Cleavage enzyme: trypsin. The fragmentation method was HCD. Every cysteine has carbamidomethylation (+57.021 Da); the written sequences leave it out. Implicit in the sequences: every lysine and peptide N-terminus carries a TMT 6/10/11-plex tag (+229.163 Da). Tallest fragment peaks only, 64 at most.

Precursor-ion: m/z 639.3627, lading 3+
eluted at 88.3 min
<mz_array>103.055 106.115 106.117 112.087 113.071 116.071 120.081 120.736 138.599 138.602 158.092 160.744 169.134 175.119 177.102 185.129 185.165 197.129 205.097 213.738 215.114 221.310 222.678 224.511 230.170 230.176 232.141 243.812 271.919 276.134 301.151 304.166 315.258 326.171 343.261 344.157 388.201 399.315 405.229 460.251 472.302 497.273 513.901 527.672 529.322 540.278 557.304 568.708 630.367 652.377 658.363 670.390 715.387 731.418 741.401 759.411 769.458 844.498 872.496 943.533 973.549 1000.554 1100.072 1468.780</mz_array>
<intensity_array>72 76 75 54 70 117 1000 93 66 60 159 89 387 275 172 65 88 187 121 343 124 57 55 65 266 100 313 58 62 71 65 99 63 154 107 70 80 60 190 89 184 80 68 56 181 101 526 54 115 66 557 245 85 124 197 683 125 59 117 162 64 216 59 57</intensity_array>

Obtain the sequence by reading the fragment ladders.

The precursor m/z of 639.3627 at charge 3+ translates to a neutral mass of 1915.066 Da.

y series from the C-terminal end, starting value H2O + H+ (19.018):
y1 175.119: +156.101 = R
y2 232.141: +57.022 = G
y4 460.251: +228.110 = maybe D + L/I, or E + V, or M + P; order not shown
y5 557.304: +97.053 = P
y6 670.390: +113.086 = L/I
y7 769.458: +99.068 = V
y9 973.549: +204.091 = maybe F + G; order not shown
Delta (MH+ - last y): 942.52 = a stretch that the mass alone does not identify

Stepping through the b ions from the N-terminus, beginning from a proton (1.007):
b2 472.302: +471.295 = maybe E + L/I, after taking off the terminal +229.16; order not shown
b3 529.322: +57.020 = G
b4 658.363: +129.041 = E
b5 759.411: +101.048 = T
b6 872.496: +113.085 = L/I
b7 943.533: +71.037 = A
b8 1000.554: +57.021 = G

The complement of y 769.458 lies 147.07 from b 1000.554: F

Result: [471.295 Da]GETLAGFVLP[228.110 Da]GR, incomplete where a mass is shown. I and L are not distinguished.

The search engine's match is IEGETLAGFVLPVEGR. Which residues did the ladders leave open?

(tmt)-IE accounts for the 471.295 gap (calc. 471.290).
VE accounts for the 228.110 gap (calc. 228.111).
Calculated mass 1915.062 Da; observed 1915.066 Da.

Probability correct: 0.99
Peak identities: [(112.087, "R-NH3 immonium"), (120.081, "F immonium"), (158.092, "y1-NH3"), (169.134, "internal PV-CO"), (175.119, "y1"), (177.102, "internal GF-CO"), (185.129, "internal LA"), (197.129, "internal PV"), (205.097, "internal GF"), (215.114, "y2-NH3"), (230.170, "whole tag"), (232.141, "y2"), (276.134, "internal AGF"), (304.166, "internal GFV"), (315.258, "a1"), (326.171, "internal PVE"), (344.157, "y3-NH3"), (460.251, "y4"), (472.302, "b2"), (529.322, "b3"), (540.278, "y5-NH3"), (557.304, "y5"), (630.367, "a4"), (652.377, "y6-H2O"), (658.363, "b4"), (670.390, "y6"), (731.418, "a5"), (741.401, "b5-H2O"), (759.411, "b5"), (769.458, "y7"), (844.498, "a6"), (872.496, "b6"), (943.533, "b7"), (973.549, "y9"), (1000.554, "b8")]